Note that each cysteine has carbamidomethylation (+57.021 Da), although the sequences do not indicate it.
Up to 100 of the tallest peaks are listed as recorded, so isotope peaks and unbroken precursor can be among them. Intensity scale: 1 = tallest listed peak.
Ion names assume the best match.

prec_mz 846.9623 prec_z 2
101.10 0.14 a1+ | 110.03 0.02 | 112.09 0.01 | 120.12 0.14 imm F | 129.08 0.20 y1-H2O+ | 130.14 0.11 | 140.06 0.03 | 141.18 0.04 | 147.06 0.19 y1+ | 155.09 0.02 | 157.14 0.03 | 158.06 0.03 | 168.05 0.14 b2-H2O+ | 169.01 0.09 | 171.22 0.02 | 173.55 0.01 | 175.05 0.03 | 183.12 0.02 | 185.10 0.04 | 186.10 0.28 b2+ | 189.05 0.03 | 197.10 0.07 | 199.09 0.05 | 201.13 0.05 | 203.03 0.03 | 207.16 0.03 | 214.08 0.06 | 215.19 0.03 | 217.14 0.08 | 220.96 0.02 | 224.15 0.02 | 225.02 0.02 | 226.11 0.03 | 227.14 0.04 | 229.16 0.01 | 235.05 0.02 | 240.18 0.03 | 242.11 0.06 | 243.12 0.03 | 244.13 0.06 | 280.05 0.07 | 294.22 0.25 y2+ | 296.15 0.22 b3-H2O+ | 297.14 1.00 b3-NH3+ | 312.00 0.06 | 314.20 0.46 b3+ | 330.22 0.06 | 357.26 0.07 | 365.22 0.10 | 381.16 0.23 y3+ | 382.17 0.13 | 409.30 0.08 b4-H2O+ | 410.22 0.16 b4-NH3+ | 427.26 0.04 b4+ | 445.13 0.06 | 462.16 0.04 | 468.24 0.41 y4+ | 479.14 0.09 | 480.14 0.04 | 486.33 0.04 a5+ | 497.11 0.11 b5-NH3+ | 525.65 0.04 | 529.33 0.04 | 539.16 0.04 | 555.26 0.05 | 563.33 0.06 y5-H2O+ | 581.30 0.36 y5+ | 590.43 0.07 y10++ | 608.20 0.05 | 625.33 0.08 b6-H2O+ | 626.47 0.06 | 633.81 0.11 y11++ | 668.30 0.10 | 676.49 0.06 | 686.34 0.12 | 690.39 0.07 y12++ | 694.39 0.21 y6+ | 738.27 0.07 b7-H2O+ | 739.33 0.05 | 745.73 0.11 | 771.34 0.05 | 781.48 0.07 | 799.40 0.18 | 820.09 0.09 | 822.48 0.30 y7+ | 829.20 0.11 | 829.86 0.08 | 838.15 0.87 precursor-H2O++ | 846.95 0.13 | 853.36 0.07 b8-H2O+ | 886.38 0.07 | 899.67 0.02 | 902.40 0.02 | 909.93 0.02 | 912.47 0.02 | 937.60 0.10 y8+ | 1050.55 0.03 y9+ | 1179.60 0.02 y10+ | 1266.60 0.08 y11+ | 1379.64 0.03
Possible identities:
#1 QGQLSELDKLLSSFK (99%)
PTMs: none
Precursor neutral mass: 1691.910 Da
Stretches of unproven order: Q1-G2

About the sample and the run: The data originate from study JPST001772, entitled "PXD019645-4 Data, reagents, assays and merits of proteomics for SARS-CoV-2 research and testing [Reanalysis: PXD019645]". Proteins were cut into peptides with trypsin. Instrument: Orbitrap Fusion Lumos. The fragment scans are low resolution (about ±0.5 m/z).